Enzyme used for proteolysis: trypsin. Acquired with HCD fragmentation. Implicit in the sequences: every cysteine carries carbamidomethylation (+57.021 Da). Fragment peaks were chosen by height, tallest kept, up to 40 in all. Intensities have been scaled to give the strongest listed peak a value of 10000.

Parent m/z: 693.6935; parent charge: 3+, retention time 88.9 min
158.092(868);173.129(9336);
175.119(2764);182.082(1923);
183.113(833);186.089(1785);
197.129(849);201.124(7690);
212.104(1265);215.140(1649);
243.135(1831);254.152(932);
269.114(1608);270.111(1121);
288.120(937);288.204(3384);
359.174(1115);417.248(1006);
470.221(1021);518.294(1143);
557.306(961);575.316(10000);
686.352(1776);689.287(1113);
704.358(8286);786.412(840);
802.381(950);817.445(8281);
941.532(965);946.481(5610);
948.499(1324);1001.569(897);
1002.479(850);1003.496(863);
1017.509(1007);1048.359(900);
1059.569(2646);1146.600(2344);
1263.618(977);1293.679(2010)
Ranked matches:
1. TVISAEGQFSLELEGTELR	firm
PTMs: none | Chemical formula: C90H147N23O33 | Share of listed intensity explained: 80% | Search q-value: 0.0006 | Residues the ladder does not order: T1-V2, I3-Q8
Fragment matches:
158.092(868) (y1-NH3);173.129(9336) (a2);
175.119(2764) (y1);182.082(1923) (?);
183.113(833) (b2-H2O);186.089(1785) (internal-GQ);
197.129(849) (?);201.124(7690) (b2);
212.104(1265) (?);215.140(1649) (internal-LE-CO);
243.135(1831) (internal-LE);254.152(932) (?);
269.114(1608) (?);270.111(1121) (internal-SAE-H2O);
288.120(937) (internal-SAE);288.204(3384) (y2);
359.174(1115) (?);417.248(1006) (y3);
470.221(1021) (?);518.294(1143) (y4);
557.306(961) (y5-H2O);575.316(10000) (y5);
686.352(1776) (y6-H2O);689.287(1113) (?);
704.358(8286) (y6);786.412(840) (?);
802.381(950) (?);817.445(8281) (y7);
941.532(965) (?);946.481(5610) (y8);
948.499(1324) (?);1001.569(897) (?);
1002.479(850) (?);1003.496(863) (?);
1017.509(1007) (?);1048.359(900) (?);
1059.569(2646) (y9);1146.600(2344) (y10);
1263.618(977) (?);1293.679(2010) (y11)